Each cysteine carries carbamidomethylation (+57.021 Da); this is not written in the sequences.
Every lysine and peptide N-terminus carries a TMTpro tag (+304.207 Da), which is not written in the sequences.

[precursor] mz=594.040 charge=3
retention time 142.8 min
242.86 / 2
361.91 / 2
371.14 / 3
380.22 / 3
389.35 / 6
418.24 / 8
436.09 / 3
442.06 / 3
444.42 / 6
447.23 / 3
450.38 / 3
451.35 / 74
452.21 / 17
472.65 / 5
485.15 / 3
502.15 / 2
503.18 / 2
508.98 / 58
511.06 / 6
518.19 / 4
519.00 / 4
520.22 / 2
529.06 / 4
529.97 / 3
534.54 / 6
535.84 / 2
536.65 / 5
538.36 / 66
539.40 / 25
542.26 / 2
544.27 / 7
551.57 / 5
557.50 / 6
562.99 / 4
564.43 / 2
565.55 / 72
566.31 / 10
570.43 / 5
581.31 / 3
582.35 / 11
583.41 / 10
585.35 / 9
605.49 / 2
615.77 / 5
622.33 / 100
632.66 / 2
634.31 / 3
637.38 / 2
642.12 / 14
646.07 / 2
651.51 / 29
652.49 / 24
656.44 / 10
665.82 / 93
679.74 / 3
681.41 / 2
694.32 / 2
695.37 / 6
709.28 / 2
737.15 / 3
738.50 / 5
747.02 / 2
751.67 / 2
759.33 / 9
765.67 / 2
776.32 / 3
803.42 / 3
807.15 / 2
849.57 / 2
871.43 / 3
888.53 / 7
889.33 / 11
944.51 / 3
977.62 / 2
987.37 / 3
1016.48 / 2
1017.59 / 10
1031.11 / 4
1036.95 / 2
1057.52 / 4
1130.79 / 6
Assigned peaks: 451.35 y1, 538.36 y2, 651.51 y3, 759.33 b4, 1016.48 b6, 508.98 b6^2+, 565.55 b7^2+, 622.33 b8^2+, 665.82 b9^2+, 656.44 b9-18^2+, 452.21 y1 M+1, 539.40 y2 M+1
Candidates, best first:
* VIELQEIISK [near certain, 99%]
Mods: only the fixed ones | Elemental formula: C69[13C]14H144N14[15N]4O23 | Monoisotopic mass: 1779.1003 Da | Protein's organism: Homo sapiens

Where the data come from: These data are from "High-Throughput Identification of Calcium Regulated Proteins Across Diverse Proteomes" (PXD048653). The sample derives from Homo sapiens. Conditions of this sample: strain: HEK293T; material: cell lysate, soluble fraction after heating; treatment: thermal gradient 42-62 °C (PISA); fraction: 2. Proteins were subjected to digestion with trypsin. Fragmentation was carried out by CID, with Orbitrap Eclipse as the instrument. The fragment scans are low resolution (about ±0.5 m/z).